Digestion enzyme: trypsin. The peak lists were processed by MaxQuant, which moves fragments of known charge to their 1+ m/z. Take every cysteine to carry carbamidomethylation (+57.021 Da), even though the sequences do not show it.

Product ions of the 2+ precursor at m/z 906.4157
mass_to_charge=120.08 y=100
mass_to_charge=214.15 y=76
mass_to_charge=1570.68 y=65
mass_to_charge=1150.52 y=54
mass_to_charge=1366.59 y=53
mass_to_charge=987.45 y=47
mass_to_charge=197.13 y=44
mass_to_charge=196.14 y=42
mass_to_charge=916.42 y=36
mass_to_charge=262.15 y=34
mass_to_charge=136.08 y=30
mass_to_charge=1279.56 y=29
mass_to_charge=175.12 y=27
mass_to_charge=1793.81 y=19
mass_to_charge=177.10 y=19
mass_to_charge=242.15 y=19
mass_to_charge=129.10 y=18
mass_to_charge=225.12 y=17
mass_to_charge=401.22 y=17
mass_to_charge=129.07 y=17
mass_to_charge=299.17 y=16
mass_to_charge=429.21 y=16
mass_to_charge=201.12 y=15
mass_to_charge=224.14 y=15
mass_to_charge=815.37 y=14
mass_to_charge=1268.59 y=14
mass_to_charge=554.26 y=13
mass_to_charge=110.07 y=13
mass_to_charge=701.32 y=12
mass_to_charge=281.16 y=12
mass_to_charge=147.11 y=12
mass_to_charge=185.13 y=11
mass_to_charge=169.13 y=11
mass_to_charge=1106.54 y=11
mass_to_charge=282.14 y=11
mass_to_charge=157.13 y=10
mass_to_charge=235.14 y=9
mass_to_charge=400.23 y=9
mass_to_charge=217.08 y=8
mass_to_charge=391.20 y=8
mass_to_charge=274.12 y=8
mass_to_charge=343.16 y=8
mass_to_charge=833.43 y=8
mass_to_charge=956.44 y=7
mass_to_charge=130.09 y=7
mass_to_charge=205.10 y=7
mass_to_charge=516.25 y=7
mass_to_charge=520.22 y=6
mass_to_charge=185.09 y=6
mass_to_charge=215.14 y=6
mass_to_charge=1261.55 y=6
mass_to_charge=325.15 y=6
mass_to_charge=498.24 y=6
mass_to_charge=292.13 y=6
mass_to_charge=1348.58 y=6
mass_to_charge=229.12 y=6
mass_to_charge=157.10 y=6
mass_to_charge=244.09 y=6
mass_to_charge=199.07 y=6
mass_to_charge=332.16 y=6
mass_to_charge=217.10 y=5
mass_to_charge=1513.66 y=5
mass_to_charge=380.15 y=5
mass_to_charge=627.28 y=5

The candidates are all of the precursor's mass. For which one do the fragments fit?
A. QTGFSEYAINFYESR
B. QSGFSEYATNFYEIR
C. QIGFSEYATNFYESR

It is C, QIGFSEYATNFYESR. The b and y ions that match come to 6 for A, 1 for B and 14 for C.

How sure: almost certain
Peak assignments:
| m/z | ion |
|---|---|
| 120.08 | imm F |
| 214.15 | a2 |
| 1570.68 | y13 |
| 1150.52 | y9 |
| 1366.59 | y11 |
| 987.45 | y8 |
| 916.42 | y7 |
| 262.15 | y2 |
| 136.08 | imm Y |
| 1279.56 | y10 |
| 175.12 | y1 |
| 177.10 | int GF-CO |
| 242.15 | b2 |
| 225.12 | b2-NH3 |
| 299.17 | b3 |
| 429.21 | b4-NH3 |
| 224.14 | b2-H2O |
| 815.37 | y6 |
| 554.26 | y4 |
| 701.32 | y5 |
| 281.16 | b3-H2O |
| 282.14 | b3-NH3 |
| 217.08 | int SE |
| 274.12 | int GFS-H2O |
| 205.10 | int GF |
| 516.25 | b5-NH3 |
| 1261.55 | y10-H2O |
| 292.13 | int GFS |
| 1348.58 | y11-H2O |
| 199.07 | int SE-H2O |
| 1513.66 | y12 |
| 380.15 | int SEY |